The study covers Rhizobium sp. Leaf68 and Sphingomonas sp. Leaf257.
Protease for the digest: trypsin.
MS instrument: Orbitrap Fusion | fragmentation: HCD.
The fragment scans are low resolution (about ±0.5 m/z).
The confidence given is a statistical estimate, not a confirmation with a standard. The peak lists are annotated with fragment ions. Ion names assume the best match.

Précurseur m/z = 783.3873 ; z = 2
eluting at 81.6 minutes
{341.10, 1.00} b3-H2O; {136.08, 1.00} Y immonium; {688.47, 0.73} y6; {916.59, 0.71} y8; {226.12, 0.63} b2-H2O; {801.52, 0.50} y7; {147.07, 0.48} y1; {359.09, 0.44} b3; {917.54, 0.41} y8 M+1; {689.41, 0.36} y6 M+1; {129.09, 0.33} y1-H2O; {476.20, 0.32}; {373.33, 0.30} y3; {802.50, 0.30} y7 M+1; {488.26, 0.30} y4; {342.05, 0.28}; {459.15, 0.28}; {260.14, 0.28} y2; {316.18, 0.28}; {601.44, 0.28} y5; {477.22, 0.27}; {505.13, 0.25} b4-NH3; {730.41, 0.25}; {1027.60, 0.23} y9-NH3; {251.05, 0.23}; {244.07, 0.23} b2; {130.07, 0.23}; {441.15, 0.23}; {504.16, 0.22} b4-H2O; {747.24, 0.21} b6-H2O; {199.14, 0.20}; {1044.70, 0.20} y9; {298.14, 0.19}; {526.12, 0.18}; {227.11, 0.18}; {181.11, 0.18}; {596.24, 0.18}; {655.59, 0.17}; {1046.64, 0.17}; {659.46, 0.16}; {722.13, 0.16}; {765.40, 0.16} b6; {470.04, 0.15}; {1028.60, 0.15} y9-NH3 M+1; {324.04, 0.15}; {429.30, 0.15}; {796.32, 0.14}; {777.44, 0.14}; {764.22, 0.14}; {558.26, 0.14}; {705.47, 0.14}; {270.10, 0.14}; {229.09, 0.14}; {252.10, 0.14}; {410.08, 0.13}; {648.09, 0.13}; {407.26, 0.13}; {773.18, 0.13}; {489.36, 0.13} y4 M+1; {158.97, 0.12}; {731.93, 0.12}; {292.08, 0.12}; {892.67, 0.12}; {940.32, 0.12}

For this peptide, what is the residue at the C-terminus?
K = lysine.

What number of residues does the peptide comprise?
A total of 13 residues.

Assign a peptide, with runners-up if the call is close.
ENDYQDLSLDIIK - almost certain, 99%

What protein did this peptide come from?
TonB-dependent receptor (NS319_14285, A0A147HU16, Sphingomonas sanguinis), residues 268 to 280 (shared; other genes: 4).